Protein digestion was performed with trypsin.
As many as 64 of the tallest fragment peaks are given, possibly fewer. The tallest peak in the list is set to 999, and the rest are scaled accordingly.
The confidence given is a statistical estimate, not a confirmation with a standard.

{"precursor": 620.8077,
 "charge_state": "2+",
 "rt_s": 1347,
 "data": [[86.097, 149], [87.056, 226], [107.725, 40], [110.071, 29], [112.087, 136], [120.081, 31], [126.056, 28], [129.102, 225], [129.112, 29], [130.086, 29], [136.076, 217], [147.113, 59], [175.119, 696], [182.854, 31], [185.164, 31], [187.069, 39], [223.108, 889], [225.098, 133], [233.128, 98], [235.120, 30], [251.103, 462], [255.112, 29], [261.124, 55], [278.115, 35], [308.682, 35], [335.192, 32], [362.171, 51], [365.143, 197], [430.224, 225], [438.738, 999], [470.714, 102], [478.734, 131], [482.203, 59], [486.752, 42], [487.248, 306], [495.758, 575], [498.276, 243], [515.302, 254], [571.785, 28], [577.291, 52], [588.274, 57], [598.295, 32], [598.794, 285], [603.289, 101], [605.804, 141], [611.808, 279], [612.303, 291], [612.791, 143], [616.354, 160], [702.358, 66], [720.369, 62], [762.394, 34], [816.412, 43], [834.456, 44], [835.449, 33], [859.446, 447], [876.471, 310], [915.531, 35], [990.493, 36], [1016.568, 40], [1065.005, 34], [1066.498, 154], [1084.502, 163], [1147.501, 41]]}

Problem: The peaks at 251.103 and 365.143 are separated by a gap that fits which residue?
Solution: The difference is 114.040, which corresponds to asparagine (N), residue mass 114.043.

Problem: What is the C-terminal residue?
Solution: The residue is arginine (R).

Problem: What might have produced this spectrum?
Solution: SYNPYTPSRR [0.98]

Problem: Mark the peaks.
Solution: 87.056: immonium N; 112.087: immonium R-NH3; 129.112: immonium R; 136.076: immonium Y; 175.119: y1; 223.108: a2; 233.128: internal-PY-CO; 251.103: b2; 261.124: internal-PY; 278.115: internal-YN; 308.682: y5²⁺; 362.171: internal-PYT; 365.143: b3; 430.224: y7-NH3²⁺; 438.738: y7²⁺; 486.752: y8-H2O²⁺; 487.248: y8-NH3²⁺; 495.758: y8²⁺; 498.276: y4-NH3; 515.302: y4; 577.291: y9²⁺; 611.808: p-H2O²⁺; 612.303: p-NH3²⁺; 616.354: y5; 702.358: internal-PYTPSR; 762.394: y6-NH3; 859.446: y7-NH3; 876.471: y7; 1066.498: b9

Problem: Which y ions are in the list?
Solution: y1, y4, y5, y7, y8 and y9.